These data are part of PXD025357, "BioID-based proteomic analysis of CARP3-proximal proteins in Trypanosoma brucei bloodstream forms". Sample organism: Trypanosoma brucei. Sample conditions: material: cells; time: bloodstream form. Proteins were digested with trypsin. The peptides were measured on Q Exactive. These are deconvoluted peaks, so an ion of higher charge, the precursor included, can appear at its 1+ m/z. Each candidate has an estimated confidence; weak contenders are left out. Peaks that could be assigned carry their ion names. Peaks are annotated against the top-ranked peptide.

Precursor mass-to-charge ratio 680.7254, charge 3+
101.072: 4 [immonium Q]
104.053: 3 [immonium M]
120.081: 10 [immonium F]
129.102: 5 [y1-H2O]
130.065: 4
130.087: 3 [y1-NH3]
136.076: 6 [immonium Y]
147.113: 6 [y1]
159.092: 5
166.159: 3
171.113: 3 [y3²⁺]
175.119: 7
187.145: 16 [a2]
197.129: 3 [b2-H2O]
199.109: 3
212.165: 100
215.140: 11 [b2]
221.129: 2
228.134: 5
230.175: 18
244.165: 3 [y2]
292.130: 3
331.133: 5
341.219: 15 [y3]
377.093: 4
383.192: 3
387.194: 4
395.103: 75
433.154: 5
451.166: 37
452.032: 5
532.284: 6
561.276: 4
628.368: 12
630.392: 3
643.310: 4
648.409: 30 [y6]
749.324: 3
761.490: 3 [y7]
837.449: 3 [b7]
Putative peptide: TLLAYQFPTMIIPPLPPK (good, 90%)
Theoretical neutral mass: 2039.1529 Da | Precursor error: +0.7 ppm | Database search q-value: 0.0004 | Protein match: PX domain-containing protein (Tb07.26A24.860, Q57X66) | Location: 148-165 | Species: Trypanosoma brucei | Precursor neutral mass: 2039.154 Da